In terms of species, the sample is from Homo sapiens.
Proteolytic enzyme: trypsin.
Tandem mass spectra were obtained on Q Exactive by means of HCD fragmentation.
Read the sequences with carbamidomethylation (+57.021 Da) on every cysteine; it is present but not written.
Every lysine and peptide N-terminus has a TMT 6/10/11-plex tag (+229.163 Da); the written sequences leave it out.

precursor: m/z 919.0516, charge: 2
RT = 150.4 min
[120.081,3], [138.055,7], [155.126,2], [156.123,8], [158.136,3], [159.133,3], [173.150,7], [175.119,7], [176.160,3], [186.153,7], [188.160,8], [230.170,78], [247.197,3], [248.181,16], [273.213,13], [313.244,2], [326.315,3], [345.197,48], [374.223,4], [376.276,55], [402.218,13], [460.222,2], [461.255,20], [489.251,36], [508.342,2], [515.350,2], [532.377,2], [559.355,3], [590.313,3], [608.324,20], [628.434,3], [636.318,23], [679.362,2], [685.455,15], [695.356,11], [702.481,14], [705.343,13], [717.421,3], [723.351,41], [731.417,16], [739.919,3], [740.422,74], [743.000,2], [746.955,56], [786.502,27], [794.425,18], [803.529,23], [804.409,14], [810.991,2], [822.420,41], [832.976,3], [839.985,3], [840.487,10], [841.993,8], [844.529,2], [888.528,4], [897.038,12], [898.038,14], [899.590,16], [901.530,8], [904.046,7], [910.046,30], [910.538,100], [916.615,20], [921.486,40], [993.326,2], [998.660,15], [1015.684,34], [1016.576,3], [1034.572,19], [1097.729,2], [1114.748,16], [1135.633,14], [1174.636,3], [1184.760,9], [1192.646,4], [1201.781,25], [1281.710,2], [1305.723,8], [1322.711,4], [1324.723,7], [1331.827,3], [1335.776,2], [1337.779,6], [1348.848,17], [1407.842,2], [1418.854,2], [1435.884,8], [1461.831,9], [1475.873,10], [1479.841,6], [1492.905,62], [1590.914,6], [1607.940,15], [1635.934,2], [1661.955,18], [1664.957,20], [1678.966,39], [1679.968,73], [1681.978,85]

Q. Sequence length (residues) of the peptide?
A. 13 residues long.

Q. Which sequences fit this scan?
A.
1) DGSFSVVITGLRK: 99%

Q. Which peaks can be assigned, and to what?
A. 910.54 (precursor-NH3++), 230.17 (tag ion), 1492.91 (y12), 746.96 (y12++), 376.28 (y1), 345.20 (b1), 822.42 (b6), 723.35 (b5), 921.49 (b7), 489.25 (b3), 1015.68 (y7), 910.05 (precursor-H2O++), 786.50 (y5-NH3), 1201.78 (y9), 636.32 (b4), 803.53 (y5), 608.32 (a4), 461.26 (a3), 916.62 (y6), 1034.57 (b8), 794.43 (a6), 1348.85 (y10), 899.59 (y6-NH3), 731.42 (b12++), 1114.75 (y8), 685.46 (y4-NH3), 998.66 (y7-NH3), 804.41 (b6-H2O), 702.48 (y4), 402.22 (b2), 705.34 (b5-H2O), 695.36 (a5), 1475.87 (y12-NH3), 1184.76 (y9-NH3), 1461.83 (b12), 1435.88 (y11), 1305.72 (b11), 374.22 (a2), 1192.65 (b10), 1331.83 (y10-NH3), 120.08 (F immonium), 1174.64 (b10-H2O), 628.43 (y3-NH3), 508.34 (y7++), 532.38 (y2), 515.35 (y2-NH3), 1097.73 (y8-NH3), 1418.85 (y11-NH3)

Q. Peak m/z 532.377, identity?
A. m/z 532.377, ion y2, the last 2 residues (RK), charge 1+.

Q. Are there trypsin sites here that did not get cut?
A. No cut occurred after R12, so the count is 1.

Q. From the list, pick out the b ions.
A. b1, b2, b3, b4, b5, b6, b7, b8, b10, b11 and b12.

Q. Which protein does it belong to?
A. Polymeric immunoglobulin receptor (PIGR, P01833), residues 305 to 317.